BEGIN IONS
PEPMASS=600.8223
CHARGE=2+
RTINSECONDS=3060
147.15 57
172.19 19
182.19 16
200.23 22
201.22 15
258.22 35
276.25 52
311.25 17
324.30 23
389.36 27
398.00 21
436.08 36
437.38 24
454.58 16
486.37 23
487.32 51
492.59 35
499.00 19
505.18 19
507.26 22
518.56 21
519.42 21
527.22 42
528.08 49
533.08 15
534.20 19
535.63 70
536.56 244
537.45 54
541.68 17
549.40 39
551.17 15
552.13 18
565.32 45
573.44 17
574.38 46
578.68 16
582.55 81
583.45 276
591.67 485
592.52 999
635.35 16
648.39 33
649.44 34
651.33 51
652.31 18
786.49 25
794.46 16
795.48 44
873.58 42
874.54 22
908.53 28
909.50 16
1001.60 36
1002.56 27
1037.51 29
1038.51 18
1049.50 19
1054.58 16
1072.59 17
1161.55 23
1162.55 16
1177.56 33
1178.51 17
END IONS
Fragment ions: precursor-H2O++ at 591.67, y_4 at 536.56, y_1 at 147.15, y_4 isotope at 537.45, y_2 at 276.25, b_7-NH3 at 795.48, y_7 at 873.58, y_8 at 1001.60, y_2-H2O at 258.22, y_5 at 649.44, b_6-NH3 at 648.39, b_9-NH3 at 1037.51, b_8-NH3 at 908.53, y_8 isotope at 1002.56, y_3 at 389.36, y_6 at 786.49, y_7++ at 437.38, y_7 isotope at 874.54, b_2 at 200.23, b_9-NH3 isotope at 1038.51, b_8-NH3 isotope at 909.50, b_7-H2O at 794.46
Sequence: QAQSHIFIEK
How sure: almost certain
Competing matches: none
Elemental formula: C54H85N15O16 | Specificity: one end was not made by the enzyme

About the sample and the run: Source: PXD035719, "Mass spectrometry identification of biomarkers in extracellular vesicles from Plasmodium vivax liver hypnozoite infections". Experimental condition: material: plasma extracellular vesicles. Digestion was done with trypsin. Fragment spectra were generated by HCD and measured on Orbitrap Fusion Lumos. Low-resolution MS/MS; allow 0.5 m/z on fragment masses.